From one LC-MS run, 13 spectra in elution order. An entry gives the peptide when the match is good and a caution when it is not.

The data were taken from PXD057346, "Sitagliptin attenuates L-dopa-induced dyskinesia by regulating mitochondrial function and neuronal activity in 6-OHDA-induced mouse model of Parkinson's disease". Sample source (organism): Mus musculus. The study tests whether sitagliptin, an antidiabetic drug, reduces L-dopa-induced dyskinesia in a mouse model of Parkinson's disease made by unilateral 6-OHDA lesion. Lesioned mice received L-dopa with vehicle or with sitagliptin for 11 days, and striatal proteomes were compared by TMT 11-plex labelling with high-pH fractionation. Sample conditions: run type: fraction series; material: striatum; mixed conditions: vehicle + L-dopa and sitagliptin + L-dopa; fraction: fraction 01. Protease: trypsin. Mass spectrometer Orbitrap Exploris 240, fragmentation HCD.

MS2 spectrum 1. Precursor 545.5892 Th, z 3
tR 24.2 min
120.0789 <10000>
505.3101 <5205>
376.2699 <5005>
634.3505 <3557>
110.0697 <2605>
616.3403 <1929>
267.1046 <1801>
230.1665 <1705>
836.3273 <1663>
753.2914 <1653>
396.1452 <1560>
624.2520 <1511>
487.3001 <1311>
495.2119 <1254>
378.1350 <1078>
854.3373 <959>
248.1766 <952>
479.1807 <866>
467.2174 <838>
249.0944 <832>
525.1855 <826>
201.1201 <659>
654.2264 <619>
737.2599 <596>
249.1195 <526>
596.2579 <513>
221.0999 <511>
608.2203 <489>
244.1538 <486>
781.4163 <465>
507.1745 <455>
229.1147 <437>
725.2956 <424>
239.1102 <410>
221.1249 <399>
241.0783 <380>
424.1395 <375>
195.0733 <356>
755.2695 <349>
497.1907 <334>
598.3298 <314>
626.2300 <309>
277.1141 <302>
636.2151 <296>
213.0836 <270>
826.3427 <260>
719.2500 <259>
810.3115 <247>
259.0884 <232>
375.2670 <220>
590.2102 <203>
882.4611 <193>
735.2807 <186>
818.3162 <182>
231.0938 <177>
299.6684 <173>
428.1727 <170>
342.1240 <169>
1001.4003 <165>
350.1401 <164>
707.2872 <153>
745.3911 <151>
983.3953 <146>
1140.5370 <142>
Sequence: VEEHEETFEEK[TMT6plex]
Est. probability: 99%
Elemental formula: C68[13C]4H108N15[15N]O27
Precursor mass error: -13.2 ppm
Cleavages seen: 8 of 10
Organism: Mus musculus
Neutral mass: 1633.746 Da
Residues the ladder does not order: V1-E2, E3-H4
Ions assigned: y1 (376.2699); y2 (505.3101); y3 (634.3505); y4 (781.4163); y5 (882.4611); y7 (1140.5370); b2 (229.1147); b4 (495.2119); b5 (624.2520); b6 (753.2914); b7 (854.3373); b8 (1001.4003); y2-H2O (487.3001); y2-H2O 2+ (244.1538); y3-H2O (616.3403); b6-H2O (735.2807); b7-H2O (836.3273); b8-H2O (983.3953); a2 (201.1201); a4 (467.2174); a5 (596.2579); a6 (725.2956); a7 (826.3427); int ET-H2O (213.0836); int TF-CO (221.1249); int ET (231.0938); int EH-CO (239.1102); int EE-H2O (241.0783); int EH-H2O (249.0944); int TF (249.1195); int EE (259.0884); int EH (267.1046); int FE (277.1141); int EEH-H2O (378.1350); int EEH (396.1452); int HEET (497.1907); int EEHE (525.1855); imm H (110.0697); imm F (120.0789); intact tag (230.1665)

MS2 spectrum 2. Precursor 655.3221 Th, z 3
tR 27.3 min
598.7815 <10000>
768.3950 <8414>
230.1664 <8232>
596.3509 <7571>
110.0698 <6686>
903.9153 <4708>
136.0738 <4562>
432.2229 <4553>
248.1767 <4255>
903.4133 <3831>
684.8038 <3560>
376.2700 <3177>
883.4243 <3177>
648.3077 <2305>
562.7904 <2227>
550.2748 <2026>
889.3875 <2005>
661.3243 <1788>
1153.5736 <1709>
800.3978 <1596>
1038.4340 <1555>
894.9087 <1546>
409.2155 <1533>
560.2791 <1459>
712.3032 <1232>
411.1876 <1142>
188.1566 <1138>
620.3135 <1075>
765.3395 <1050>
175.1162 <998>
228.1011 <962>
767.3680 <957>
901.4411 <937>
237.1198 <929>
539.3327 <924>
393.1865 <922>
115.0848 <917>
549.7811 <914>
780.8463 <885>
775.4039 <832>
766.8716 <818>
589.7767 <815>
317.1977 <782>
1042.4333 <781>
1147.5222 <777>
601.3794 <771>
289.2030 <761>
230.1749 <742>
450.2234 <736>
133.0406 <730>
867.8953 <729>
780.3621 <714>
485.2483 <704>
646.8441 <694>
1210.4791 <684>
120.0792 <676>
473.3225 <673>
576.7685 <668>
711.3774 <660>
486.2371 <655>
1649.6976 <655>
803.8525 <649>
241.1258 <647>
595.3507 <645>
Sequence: [TMT6plex]-SN[Deamidated]QTRTYDGDGYK[TMT6plex]
Est. probability: 99%
Elemental formula: C78[13C]8H132N20[15N]2O30
Precursor mass error: -12.4 ppm
Cleavages seen: 11 of 12
Organism: Mus musculus
Neutral mass: 1962.944 Da
Residues the ladder does not order: T6-Y7
Ions assigned: y1 (376.2700); y2 (539.3327); y3 (596.3509); y4 (711.3774); y5 (768.3950); y6 (883.4243); y8 (1147.5222); y11 2+ (766.8716); b1 (317.1977); b2 (432.2229); b3 (560.2791); b4 (661.3243); b5 2+ (409.2155); b8 2+ (598.7815); b10 2+ (684.8038); b5-NH3 (800.3978); b6-NH3 (901.4411); b8-H2O 2+ (589.7767); a1 (289.2030); imm Y (136.0738); intact tag (230.1664); y11 2+ iso1 (767.3680)

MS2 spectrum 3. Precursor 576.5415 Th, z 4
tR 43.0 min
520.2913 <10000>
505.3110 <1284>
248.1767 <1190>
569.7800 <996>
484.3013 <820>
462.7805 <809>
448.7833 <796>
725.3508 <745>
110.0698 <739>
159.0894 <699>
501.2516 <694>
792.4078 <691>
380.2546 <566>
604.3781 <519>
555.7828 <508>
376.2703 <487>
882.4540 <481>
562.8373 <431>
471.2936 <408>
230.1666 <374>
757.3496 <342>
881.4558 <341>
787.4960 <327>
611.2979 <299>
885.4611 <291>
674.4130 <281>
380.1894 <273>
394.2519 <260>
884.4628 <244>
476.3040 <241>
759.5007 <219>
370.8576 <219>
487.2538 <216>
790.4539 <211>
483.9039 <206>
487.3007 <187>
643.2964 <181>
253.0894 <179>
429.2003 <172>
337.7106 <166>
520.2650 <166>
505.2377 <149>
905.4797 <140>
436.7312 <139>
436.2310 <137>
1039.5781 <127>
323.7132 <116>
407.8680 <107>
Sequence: [TMT6plex]-RK[Succinyl]EEEHM[Oxidation]IDWVEK[TMT6plex]
Est. probability: 80%
Neutral mass: 2302.137 Da
Ions assigned: y1 (376.2703); y2 (505.3110); y3 (604.3781); y4 (790.4539); y5 (905.4797); b4 2+ (436.7312); b5 2+ (501.2516); b6 2+ (569.7800); b6 3+ (380.1894); b7 2+ (643.2964); b7 3+ (429.2003); b9 2+ (757.3496); b9 3+ (505.2377); y2-H2O (487.3007); imm H (110.0698); imm W (159.0894); intact tag (230.1666)

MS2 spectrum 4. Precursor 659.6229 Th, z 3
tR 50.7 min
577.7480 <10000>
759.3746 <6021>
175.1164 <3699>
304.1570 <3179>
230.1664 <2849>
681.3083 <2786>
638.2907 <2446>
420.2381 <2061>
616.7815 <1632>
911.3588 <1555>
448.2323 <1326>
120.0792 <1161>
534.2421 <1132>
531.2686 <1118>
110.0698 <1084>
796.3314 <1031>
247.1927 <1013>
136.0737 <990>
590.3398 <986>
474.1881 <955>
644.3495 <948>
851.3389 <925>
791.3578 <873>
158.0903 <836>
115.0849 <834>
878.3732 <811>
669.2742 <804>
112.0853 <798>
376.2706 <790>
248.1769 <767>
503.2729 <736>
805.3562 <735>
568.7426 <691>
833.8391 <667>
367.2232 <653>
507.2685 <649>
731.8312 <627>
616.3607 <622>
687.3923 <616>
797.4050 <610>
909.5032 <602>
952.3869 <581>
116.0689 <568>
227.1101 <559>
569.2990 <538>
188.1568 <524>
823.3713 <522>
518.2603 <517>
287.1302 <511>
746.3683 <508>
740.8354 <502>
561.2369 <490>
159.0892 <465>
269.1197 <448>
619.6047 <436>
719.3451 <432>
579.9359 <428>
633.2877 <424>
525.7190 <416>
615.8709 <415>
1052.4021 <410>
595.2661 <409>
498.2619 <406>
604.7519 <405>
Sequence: [TMT6plex]-W[Dioxidation]M[Oxidation]IDSRDDFTEER
Est. probability: 90%
Elemental formula: C80[13C]4H126N21[15N]O31S
Precursor mass error: -16.0 ppm
Cleavages seen: 9 of 12
Organism: Mus musculus
Neutral mass: 1975.847 Da
Residues the ladder does not order: I3-D4, S5-R6, T10-E11
Ions assigned: y1 (175.1164); y2 (304.1570); y4 (534.2421); y5 (681.3083); y6 (796.3314); y7 (911.3588); y9 2+ (577.7480); b1 (448.2323); b2 (595.2661); b4 (823.3713); y1-NH3 (158.0903); y2-NH3 (287.1302); y8-NH3 2+ (525.7190); y9-H2O 2+ (568.7426); b2-CH4SO (531.2686); b3-CH4SO (644.3495); b4-CH4SO (759.3746); b4-H2O (805.3562); a1 (420.2381); p-CH4SO 3+ (638.2907); int DSRD (474.1881); imm R-NH3 (112.0853); imm F (120.0792); imm W (159.0892); intact tag (230.1664)

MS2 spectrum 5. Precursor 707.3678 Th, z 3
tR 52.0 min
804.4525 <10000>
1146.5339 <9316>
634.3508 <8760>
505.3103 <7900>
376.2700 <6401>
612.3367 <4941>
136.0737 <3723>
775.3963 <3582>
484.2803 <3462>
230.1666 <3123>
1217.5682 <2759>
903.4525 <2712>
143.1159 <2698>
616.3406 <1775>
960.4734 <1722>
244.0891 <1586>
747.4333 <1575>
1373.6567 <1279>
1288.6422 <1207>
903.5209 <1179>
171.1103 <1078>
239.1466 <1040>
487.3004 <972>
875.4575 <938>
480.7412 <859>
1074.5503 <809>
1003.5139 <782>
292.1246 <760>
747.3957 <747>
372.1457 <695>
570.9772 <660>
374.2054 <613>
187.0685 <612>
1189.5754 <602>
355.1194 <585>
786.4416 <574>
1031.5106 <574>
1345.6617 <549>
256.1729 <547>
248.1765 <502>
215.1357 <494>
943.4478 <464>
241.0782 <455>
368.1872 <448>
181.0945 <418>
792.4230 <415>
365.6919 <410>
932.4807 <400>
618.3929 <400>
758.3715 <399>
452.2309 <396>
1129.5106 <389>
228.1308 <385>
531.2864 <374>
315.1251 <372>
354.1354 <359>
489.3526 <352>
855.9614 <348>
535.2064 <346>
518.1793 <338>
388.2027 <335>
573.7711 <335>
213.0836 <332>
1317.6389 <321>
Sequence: VRIDQYQGADAVGLEEK[TMT6plex]
Est. probability: 99%
Elemental formula: C89[13C]4H151N24[15N]O31
Precursor mass error: -14.0 ppm
Cleavages seen: 14 of 16
Organism: Mus musculus
Neutral mass: 2119.082 Da
Residues the ladder does not order: V1-R2, I3-D4
Ions assigned: y1 (376.2700); y2 (505.3103); y3 (634.3508); y4 (747.4333); y5 (804.4525); y6 (903.5209); b2 (256.1729); b4 (484.2803); b5 (612.3367); b6 (775.3963); b6 2+ (388.2027); b7 (903.4525); b7 2+ (452.2309); b8 (960.4734); b8 2+ (480.7412); b9 (1031.5106); b10 (1146.5339); b10 2+ (573.7711); b11 (1217.5682); b13 (1373.6567); y2-H2O (487.3004); y3-H2O (616.3406); y5-H2O (786.4416); b2-NH3 (239.1466); b6-NH3 (758.3715); b8-NH3 (943.4478); b10-NH3 (1129.5106); a7 (875.4575); a8 (932.4807); a9 (1003.5139); a11 (1189.5754); a13 (1345.6617); int AV-CO (143.1159); int AV (171.1103); int AD (187.0685); int AVG (228.1308); int DQ (244.0891); int QY (292.1246); int GADA (315.1251); int QGAD (372.1457); int DQYQ (535.2064); imm Y (136.0737); intact tag (230.1666)

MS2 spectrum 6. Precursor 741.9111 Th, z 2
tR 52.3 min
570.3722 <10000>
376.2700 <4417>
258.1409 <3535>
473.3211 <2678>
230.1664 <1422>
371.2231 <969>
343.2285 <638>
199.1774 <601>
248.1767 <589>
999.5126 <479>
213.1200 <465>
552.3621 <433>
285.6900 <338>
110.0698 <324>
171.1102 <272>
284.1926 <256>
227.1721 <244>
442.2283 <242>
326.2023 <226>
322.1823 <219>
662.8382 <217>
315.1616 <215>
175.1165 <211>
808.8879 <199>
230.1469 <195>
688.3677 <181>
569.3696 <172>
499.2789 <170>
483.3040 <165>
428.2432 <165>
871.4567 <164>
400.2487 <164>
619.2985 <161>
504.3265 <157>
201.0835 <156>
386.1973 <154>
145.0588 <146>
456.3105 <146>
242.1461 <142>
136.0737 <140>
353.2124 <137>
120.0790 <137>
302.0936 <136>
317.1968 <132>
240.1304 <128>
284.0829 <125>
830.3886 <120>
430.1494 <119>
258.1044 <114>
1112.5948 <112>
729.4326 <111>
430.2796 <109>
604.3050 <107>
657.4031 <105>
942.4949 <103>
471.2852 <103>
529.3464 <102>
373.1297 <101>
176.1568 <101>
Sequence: SGIIIGAEGDPPK[TMT6plex]
Est. probability: 99%
Elemental formula: C63[13C]4H112N15[15N]O21
Precursor mass error: -14.6 ppm
Cleavages seen: 9 of 12
Neutral mass: 1481.808 Da
Residues the ladder does not order: S1-G2, E8-D10
Ions assigned: y1 (376.2700); y2 (473.3211); y3 (570.3722); y6 (871.4567); y7 (942.4949); y8 (999.5126); y9 (1112.5948); b2 (145.0588); b3 (258.1409); b4 (371.2231); y3-H2O (552.3621); b3-H2O (240.1304); b4-H2O (353.2124); a3 (230.1469); a4 (343.2285); int GI (171.1102); int II-CO (199.1774); int AE (201.0835); int II (227.1721); int IGA (242.1461); int GAE (258.1044); int EGD-H2O (284.0829); int GII (284.1926); int EGD (302.0936); int AEGD (373.1297); intact tag (230.1664)

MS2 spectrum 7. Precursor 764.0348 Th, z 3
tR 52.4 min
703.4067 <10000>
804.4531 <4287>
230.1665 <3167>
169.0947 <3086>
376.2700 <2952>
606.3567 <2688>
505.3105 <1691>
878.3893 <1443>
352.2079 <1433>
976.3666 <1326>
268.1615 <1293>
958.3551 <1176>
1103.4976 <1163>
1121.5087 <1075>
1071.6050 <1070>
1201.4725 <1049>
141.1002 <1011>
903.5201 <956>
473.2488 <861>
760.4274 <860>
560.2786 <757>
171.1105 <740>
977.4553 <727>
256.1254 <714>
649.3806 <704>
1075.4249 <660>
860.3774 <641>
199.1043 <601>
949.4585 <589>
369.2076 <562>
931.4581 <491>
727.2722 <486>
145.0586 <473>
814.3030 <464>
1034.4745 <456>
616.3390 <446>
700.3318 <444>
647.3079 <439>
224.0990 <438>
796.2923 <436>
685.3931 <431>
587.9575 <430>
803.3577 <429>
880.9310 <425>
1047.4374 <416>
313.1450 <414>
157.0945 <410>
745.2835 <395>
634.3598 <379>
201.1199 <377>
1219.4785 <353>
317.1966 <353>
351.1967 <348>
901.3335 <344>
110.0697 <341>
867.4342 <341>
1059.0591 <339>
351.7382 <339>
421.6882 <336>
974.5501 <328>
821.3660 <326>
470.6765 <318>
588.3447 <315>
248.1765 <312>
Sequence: [TMT6plex]-SSS[Phospho]SSSSGVGSPAVTPTEK[TMT6plex]
Est. probability: 50%
Other candidates: [TMT6plex]-SS[Phospho]SSSSSGVGSPAVTPTEK[TMT6plex], 40%; [TMT6plex]-SSSS[Phospho]SSSGVGSPAVTPTEK[TMT6plex], 5%
These differ only in where the modification sits.
Organism: Mus musculus
Neutral mass: 2289.083 Da
Ions assigned, assuming the first: y1 (376.2700); y2 (505.3105); y3 (606.3567); y4 (703.4067); y4 2+ (352.2079); y5 (804.4531); y6 (903.5201); y7 (974.5501); y8 (1071.6050); b1 (317.1966); b5 (745.2835); b8 (976.3666); b9 (1075.4249); b11 (1219.4785); y3-H2O (588.3447); y4-H2O (685.3931); b3-H3PO4 (473.2488); b4-H3PO4 (560.2786); b5-H3PO4 (647.3079); b5-H2O (727.2722); b6-H2O (814.3030); b7-H3PO4 (821.3660); b7-H2O (901.3335); b8-H3PO4 (878.3893); b8-H2O (958.3551); b9-H3PO4 (977.4553); b10-H3PO4 (1034.4745); b11-H3PO4 (1121.5087); b11-H2O (1201.4725); a9 (1047.4374); int PA-CO (141.1002); int SG (145.0586); int GV (157.0945); int PA (169.0947); int AV (171.1105); int TP (199.1043); int VT (201.1199); int SPA (256.1254); int PAV (268.1615); int GSPA (313.1450); int PAVT (369.2076); intact tag (230.1665)

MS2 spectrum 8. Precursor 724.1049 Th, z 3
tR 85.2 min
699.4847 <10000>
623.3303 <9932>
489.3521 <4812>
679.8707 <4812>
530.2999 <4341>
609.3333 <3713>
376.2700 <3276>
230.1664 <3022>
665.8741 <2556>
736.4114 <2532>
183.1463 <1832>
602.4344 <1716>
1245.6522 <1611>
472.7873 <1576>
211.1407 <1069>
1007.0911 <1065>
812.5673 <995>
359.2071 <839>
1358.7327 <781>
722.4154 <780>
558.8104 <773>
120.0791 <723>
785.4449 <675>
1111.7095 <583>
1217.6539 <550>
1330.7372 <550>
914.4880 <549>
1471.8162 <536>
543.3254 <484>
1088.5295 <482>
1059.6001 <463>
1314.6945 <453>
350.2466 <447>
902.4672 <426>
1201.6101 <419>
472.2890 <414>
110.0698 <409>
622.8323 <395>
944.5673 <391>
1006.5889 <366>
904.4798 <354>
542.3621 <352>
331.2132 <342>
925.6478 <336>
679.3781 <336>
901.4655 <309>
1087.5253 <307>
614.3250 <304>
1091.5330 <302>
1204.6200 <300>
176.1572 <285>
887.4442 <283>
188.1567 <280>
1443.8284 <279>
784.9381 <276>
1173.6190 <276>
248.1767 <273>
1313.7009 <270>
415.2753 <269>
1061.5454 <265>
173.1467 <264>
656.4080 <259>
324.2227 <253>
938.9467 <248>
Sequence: [TMT6plex]-ELK[TMT6plex]DN[Deamidated]GELLPILK[TMT6plex]
Est. probability: 99%
Elemental formula: C91[13C]12H175N18[15N]3O28
Precursor mass error: -13.8 ppm
Cleavages seen: 12 of 12
Organism: Mus musculus
Neutral mass: 2169.293 Da
Residues the ladder does not order: none
Ions assigned: y1 (376.2700); y2 (489.3521); y3 (602.4344); y4 (699.4847); y4 2+ (350.2466); y5 (812.5673); y6 (925.6478); y8 (1111.7095); b1 (359.2071); b2 (472.2890); b3 2+ (415.2753); b4 (944.5673); b4 2+ (472.7873); b5 (1059.6001); b5 2+ (530.2999); b6 2+ (558.8104); b7 (1245.6522); b7 2+ (623.3303); b8 (1358.7327); b8 2+ (679.8707); b9 (1471.8162); b9 2+ (736.4114); b10 2+ (784.9381); b7-H2O 2+ (614.3250); a1 (331.2132); a7 (1217.6539); a8 (1330.7372); a9 (1443.8284); int LP-CO (183.1463); int LP (211.1407); int LLP (324.2227); intact tag (230.1664)

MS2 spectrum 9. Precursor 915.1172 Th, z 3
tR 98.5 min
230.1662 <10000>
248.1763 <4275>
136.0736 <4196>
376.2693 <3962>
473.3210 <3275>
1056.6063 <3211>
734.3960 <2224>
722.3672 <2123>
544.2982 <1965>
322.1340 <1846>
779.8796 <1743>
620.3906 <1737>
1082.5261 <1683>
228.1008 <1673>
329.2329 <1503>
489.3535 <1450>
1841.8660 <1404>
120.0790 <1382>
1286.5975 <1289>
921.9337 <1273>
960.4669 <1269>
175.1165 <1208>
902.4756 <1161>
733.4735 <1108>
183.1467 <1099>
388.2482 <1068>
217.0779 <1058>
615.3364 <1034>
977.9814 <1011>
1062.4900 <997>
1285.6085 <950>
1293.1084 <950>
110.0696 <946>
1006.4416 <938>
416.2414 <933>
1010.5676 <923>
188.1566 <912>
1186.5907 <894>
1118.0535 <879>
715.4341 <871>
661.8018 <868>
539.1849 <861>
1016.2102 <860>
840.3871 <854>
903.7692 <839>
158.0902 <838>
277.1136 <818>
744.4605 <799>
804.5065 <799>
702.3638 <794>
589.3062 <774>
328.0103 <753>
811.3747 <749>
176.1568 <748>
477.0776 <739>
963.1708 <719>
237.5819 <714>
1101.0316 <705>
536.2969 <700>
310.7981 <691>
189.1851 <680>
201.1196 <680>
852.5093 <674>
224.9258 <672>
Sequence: [TMT6plex]-WQASSLPADDLC[Carbamidomethyl]TENAIMLK[TMT6plex] and a sodium ion in place of a proton (+21.982 Da), position not fixed by the fragments
Est. probability: 90%
Organism: Mus musculus
Neutral mass: 2742.330 Da
Ions assigned: y1 (376.2693); y2 (489.3535); y3 (620.3906); y4 (733.4735); y5 (804.5065); y10 2+ (722.3672); y11 2+ (779.8796); y14 (1841.8660); y15 2+ (977.9814); b1 (416.2414); b2 (544.2982); b3 (615.3364); b4 (702.3638); b6 (902.4756); a1 (388.2482); intact tag (230.1662)

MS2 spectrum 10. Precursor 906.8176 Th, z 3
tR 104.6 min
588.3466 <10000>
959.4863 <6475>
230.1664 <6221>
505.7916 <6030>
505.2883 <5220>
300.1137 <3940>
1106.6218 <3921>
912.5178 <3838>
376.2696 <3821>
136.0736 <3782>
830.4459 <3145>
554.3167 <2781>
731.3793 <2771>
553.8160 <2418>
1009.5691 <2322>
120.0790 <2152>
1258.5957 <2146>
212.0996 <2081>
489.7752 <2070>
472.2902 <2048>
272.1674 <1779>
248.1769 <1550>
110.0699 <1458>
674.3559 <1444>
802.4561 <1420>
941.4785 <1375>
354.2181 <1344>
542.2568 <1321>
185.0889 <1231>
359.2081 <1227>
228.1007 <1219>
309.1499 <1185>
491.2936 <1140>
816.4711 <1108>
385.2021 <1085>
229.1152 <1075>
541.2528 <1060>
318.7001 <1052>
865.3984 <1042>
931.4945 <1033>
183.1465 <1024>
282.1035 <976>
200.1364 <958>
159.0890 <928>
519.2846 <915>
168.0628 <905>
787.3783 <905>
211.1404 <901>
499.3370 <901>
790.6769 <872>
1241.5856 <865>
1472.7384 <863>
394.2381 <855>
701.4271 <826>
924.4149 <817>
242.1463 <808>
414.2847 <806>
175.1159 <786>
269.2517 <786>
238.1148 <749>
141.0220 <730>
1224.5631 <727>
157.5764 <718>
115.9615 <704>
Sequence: [TMT6plex]-EIW[Oxidation]GVEPSDLQIPPPNLPK[TMT6plex]D
Est. probability: 75%
Neutral mass: 2717.431 Da
Ions assigned: y2 (491.2936); y3 (588.3466); y4 (701.4271); y6 (912.5178); y7 (1009.5691); y7 2+ (505.2883); y8 (1106.6218); y8 2+ (553.8160); b1 (359.2081); b2 (472.2902); b3 (674.3559); b4 (731.3793); b5 (830.4459); b6 (959.4863); b9 (1258.5957); b6-H2O (941.4785); a5 (802.4561); a6 (931.4945); int IP-CO (183.1465); int PS (185.0889); int IP (211.1404); int PN (212.0996); int VE (229.1152); int LQ (242.1463); int PSD-H2O (282.1035); int PSD (300.1137); int PPN (309.1499); int PPPNL (519.2846); int PSDLQ (541.2528); imm W (159.0890); intact tag (230.1664); y7 2+ iso1 (505.7916); y8 2+ iso1 (554.3167)

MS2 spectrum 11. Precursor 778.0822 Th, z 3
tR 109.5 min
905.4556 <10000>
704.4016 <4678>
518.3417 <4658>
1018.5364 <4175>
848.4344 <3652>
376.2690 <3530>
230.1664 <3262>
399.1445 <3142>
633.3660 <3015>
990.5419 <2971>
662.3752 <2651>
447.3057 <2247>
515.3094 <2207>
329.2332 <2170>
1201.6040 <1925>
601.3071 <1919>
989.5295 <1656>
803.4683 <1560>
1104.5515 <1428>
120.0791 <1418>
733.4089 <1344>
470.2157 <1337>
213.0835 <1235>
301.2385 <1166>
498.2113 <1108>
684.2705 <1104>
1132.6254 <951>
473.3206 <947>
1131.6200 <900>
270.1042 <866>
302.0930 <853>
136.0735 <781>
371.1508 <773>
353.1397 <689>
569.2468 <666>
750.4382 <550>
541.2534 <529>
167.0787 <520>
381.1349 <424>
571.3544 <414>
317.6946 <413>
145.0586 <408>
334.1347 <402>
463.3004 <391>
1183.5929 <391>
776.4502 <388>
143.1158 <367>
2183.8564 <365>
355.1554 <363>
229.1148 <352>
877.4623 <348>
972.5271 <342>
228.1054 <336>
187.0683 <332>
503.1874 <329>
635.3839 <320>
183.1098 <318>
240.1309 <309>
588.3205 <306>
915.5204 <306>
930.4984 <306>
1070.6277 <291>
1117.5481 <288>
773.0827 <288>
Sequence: [TMT6plex]-VWFADGILPN[Deamidated]GEVADAAK[TMT6plex]
Est. probability: 90%
Elemental formula: C102[13C]8H168N22[15N]2O31
Precursor mass error: -11.5 ppm
Cleavages seen: 16 of 17
Organism: Mus musculus
Neutral mass: 2331.225 Da
Residues the ladder does not order: G11-E12
Ions assigned: y1 (376.2690); y2 (447.3057); y3 (518.3417); y4 (633.3660); y5 (704.4016); y6 (803.4683); y8 (989.5295); y9 (1104.5515); y10 (1201.6040); y10 2+ (601.3071); b1 (329.2332); b2 (515.3094); b3 (662.3752); b4 (733.4089); b5 (848.4344); b6 (905.4556); b7 (1018.5364); b8 (1131.6200); y10-H2O (1183.5929); a1 (301.2385); a6 (877.4623); a7 (990.5419); int AD (187.0683); int PN[Deamidated] (213.0835); int EV (229.1148); int PN[Deamidated]G (270.1042); int N[Deamidated]GE (302.0930); int FAD (334.1347); int PN[Deamidated]GE (399.1445); int PN[Deamidated]GEV (498.2113); int PN[Deamidated]GEVA (569.2468); imm F (120.0791); intact tag (230.1664); b8 iso1 (1132.6254)

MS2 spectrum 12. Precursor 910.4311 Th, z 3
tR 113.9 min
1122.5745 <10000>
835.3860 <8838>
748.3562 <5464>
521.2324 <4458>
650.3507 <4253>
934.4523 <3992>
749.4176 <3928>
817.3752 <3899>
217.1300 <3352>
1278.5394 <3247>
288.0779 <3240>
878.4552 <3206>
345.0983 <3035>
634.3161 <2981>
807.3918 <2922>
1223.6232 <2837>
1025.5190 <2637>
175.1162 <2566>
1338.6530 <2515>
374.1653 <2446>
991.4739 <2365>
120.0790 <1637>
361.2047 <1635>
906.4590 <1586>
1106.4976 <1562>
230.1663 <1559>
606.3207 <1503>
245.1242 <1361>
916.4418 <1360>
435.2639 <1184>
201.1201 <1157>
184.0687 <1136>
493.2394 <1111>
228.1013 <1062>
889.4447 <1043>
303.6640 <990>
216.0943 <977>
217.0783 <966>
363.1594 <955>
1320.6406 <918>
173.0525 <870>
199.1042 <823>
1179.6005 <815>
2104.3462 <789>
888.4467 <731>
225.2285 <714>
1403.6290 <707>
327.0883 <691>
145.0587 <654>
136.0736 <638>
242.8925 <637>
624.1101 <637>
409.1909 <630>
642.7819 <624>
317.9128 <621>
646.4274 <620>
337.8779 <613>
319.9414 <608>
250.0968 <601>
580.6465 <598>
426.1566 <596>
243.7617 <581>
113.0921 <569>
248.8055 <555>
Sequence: [TMT6plex]-MC[Carbamidomethyl]INSVGN[Deamidated]GDIDTPFEVSQFLR
Est. probability: 90%
Elemental formula: C115[13C]4H186N29[15N]O39S2
Precursor mass error: -11.9 ppm
Cleavages seen: 18 of 21
Organism: Mus musculus
Neutral mass: 2728.271 Da
Residues the ladder does not order: G9-D10, S18-Q19, F20-L21
Ions assigned: y1 (175.1162); y3 (435.2639); y5 (650.3507); y6 (749.4176); y7 (878.4552); y8 (1025.5190); y9 (1122.5745); y10 (1223.6232); y11 (1338.6530); b1 (361.2047); b2 (521.2324); b3 (634.3161); b4 (748.3562); b5 (835.3860); b6 (934.4523); b7 (991.4739); b8 (1106.4976); b10 (1278.5394); y11-H2O (1320.6406); b5-H2O (817.3752); b6-H2O (916.4418); a2 (493.2394); a3 (606.3207); a5 (807.3918); a6 (906.4590); int GN[Deamidated]-CO (145.0587); int GN[Deamidated] (173.0525); int TP (199.1042); int SQ (216.0943); int DT (217.0783); int PF-CO (217.1300); int PF (245.1242); int N[Deamidated]GD (288.0779); int GN[Deamidated]GD (345.0983); int SQF (363.1594); int PFE (374.1653); imm F (120.0790); intact tag (230.1663)

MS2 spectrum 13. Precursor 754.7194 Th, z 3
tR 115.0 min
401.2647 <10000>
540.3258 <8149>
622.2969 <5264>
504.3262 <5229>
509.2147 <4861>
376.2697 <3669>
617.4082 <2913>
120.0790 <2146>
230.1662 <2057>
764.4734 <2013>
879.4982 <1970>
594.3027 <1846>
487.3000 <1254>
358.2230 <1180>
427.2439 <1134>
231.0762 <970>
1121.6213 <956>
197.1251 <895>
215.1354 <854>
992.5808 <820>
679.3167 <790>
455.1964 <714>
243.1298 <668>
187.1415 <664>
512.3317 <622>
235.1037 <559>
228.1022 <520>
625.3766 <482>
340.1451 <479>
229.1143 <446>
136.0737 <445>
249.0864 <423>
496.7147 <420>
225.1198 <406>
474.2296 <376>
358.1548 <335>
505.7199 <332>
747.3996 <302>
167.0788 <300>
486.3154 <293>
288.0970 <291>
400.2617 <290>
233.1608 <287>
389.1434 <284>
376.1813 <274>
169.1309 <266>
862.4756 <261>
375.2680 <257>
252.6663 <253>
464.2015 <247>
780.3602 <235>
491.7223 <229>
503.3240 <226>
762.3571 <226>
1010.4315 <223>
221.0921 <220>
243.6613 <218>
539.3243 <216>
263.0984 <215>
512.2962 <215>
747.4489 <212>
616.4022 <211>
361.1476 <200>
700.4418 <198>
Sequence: [TMT6plex]-QC[Trioxidation]IGTM[Oxidation]TIEIDFLQK[TMT6plex]
Est. probability: 90%
Elemental formula: C92[13C]8H166N20[15N]2O32S2
Precursor mass error: -14.4 ppm
Cleavages seen: 12 of 14
Organism: Mus musculus
Neutral mass: 2261.136 Da
Residues the ladder does not order: M6-I8
Ions assigned: y1 (376.2697); y2 (504.3262); y2 2+ (252.6663); y3 (617.4082); y4 (764.4734); y5 (879.4982); y6 (992.5808); y7 (1121.6213); b1 (358.2230); b2 (509.2147); b3 (622.2969); b4 (679.3167); b5 (780.3602); y2-H2O (486.3154); y2-NH3 (487.3000); y4-NH3 (747.4489); y5-NH3 (862.4756); b5-H2O (762.3571); b7-H2O (1010.4315); a3 (594.3027); int TI-CO (187.1415); int TI-H2O (197.1251); int TI (215.1354); int TM[Oxidation]-CO (221.0921); int IE-H2O (225.1198); int ID (229.1143); int TM[Oxidation]-H2O (231.0762); int DF-CO (235.1037); int IE (243.1298); int TM[Oxidation] (249.0864); int DF (263.0984); int EID-H2O (340.1451); int EID (358.1548); int IDF (376.1813); imm F (120.0790); intact tag (230.1662)